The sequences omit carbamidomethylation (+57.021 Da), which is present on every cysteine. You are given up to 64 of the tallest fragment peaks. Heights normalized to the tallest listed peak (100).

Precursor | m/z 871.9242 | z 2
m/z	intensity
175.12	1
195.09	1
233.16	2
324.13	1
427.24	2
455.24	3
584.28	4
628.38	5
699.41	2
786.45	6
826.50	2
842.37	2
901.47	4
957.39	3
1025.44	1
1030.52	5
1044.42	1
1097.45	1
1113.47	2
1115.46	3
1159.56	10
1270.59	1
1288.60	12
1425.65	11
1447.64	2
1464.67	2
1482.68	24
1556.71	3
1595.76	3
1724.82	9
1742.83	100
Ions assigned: 1742.83 -> p | 1482.68 -> y14 | 1288.60 -> y12 | 1425.65 -> y13 | 1159.56 -> y11 | 786.45 -> y8 | 628.38 -> y6 | 1030.52 -> y10 | 901.47 -> y9 | 584.28 -> b5 | 455.24 -> b4 | 1115.46 -> b10 | 1595.76 -> y15 | 957.39 -> b8 | 427.24 -> a4 | 699.41 -> y7 | 842.37 -> b7 | 1464.67 -> y14-18 | 233.16 -> a2 | 1097.45 -> b10-18 | 195.09 -> internal-GH | 175.12 -> y1 | 1270.59 -> y12-18 | 1044.42 -> b9 | 324.13 -> internal-GHE
Rank 1: FIGHEEEDSAPTGVVR
Confidence: 99%
Calculated monoisotopic mass: 1741.8271 Da | Precursor error: +3.9 ppm | Share of listed intensity explained: 91% | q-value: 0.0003 | Protein's organism: Mus musculus | Residues the ladder does not order: P11-V15

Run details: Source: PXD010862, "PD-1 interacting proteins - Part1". Species: Mus musculus. Digestion protease: trypsin. Acquisition instrument: Orbitrap Fusion Lumos. Fragment peaks have been charge-reduced to 1+ wherever their charge could be determined.